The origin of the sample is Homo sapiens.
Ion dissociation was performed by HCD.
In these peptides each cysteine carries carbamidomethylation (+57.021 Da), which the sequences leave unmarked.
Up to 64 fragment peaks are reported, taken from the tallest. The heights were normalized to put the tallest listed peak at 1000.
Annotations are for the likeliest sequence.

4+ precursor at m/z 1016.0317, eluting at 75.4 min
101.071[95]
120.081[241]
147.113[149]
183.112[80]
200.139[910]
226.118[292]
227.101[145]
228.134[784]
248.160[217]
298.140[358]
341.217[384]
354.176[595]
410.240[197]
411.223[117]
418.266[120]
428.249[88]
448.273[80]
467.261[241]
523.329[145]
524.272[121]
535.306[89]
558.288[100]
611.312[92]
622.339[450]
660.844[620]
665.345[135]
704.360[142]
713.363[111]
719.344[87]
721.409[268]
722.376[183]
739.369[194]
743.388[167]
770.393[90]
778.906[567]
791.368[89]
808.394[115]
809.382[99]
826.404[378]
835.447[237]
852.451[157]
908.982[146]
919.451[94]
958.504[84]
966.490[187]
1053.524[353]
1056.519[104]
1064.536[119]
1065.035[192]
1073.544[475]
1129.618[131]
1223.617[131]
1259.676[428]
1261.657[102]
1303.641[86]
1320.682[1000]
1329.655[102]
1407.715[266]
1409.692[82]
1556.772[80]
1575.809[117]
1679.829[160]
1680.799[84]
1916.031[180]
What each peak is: {"147.113": "y(1)", "248.160": "y(2)", "448.273": "y(4)", "535.306": "y(5)", "622.339": "y(6)", "721.409": "y(7)", "852.451": "y(8)", "966.490": "y(9)", "1053.524": "y(10)", "1320.682": "y(13)", "660.844": "y(13) 2+", "1407.715": "y(14)", "704.360": "y(14) 2+", "1679.829": "y(17)", "1073.544": "y(21) 2+", "228.134": "b(2)", "341.217": "b(3)", "428.249": "b(4)", "1259.676": "b(12)", "743.388": "b(14) 2+", "778.906": "b(15) 2+", "835.447": "b(16) 2+", "908.982": "b(17) 2+", "1916.031": "b(18)", "1064.536": "y(21)-H2O 2+", "1065.035": "y(21)-NH3 2+", "410.240": "b(4)-H2O", "411.223": "b(4)-NH3", "770.393": "b(15)-NH3 2+", "200.139": "a(2)", "226.118": "internal PQ", "227.101": "internal PE", "298.140": "internal APE", "354.176": "internal PQQ", "467.261": "internal PQQL", "558.288": "internal PEALF", "611.312": "internal PQQLGS", "101.071": "imm Q", "120.081": "imm F"}
Match: NIISLGDPLHQAPEALFVPQQLGSQSPGLSNMVSSSITK
Conf.: 99%
PTMs: none; Backbone bonds with an ion: 21 of 38; Taxon: Homo sapiens; Precursor neutral mass: 4060.098 Da; Order not shown by the fragments: N1-I2, L5-A12, P13-E14, P19-L22, G23-Q25, P27-L29, S36-I37